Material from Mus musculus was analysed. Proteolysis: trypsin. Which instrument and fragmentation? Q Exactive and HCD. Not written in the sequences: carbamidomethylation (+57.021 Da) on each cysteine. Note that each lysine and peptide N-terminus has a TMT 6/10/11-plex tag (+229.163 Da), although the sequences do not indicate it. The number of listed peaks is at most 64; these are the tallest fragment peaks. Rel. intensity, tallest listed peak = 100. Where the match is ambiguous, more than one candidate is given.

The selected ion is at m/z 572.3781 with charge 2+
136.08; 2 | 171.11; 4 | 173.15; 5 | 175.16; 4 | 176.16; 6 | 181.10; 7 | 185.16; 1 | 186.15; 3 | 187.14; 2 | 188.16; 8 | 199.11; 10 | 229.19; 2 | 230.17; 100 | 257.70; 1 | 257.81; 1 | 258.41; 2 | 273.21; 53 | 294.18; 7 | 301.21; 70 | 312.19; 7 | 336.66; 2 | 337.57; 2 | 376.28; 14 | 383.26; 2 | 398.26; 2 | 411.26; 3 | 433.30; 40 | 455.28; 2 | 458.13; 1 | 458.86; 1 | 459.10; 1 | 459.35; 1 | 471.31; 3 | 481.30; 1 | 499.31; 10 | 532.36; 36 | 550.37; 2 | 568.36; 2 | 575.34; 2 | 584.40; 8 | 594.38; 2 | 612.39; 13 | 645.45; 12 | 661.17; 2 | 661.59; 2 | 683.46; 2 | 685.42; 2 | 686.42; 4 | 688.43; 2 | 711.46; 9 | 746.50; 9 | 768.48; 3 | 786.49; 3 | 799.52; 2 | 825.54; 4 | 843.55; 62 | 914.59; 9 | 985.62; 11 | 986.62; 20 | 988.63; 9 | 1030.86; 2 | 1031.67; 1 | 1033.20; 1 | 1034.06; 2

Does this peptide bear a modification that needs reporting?
No, nothing to report.

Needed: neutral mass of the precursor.
The m/z less the proton mass (1.00728), all multiplied by 2, is 1142.742 Da.

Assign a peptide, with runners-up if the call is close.
APTIVGK
Confidence: firm

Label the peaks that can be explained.
internal-PT-CO 171.11, internal-PT-H2O 181.10, internal-PT 199.11, intact tag 230.17, a1 273.21, internal-PTI-H2O 294.18, b1 301.21, internal-PTI 312.19, y1 376.28, b2 398.26, internal-PTIV 411.26, y2 433.30, a3 471.31, b3-H2O 481.30, b3 499.31, y3 532.36, a4 584.40, b4-H2O 594.38, b4 612.39, y4 645.45, a5 683.46, b5 711.46, y5 746.50, b6 768.48, y6-H2O 825.54, y6 843.55

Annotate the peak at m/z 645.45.
What appears at m/z 645.45 is y4, namely the last 4 residues (IVGK), charge 1+.